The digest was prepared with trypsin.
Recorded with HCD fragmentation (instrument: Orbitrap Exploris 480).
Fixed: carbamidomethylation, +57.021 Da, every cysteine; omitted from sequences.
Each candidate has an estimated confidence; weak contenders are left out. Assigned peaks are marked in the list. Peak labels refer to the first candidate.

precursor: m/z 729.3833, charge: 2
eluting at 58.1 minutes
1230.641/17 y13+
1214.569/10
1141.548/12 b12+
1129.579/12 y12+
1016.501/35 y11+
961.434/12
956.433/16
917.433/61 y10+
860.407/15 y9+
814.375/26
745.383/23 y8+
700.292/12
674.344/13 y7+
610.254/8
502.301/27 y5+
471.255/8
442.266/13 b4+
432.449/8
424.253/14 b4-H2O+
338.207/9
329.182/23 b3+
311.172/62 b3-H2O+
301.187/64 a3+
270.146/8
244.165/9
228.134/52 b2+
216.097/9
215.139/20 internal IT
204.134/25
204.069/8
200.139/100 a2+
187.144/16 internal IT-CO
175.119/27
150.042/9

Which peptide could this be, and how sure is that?
NITLVGN[+0.9840]AGDGQVAK (prob. 0.99)

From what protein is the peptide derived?
Tartronate semialdehyde reductase (garR, Q1LMW1), residues 156 to 170.

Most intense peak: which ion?
m/z 200.139 is labelled a2+, which refers to the first 2 residues (NI), charge 1+, minus CO.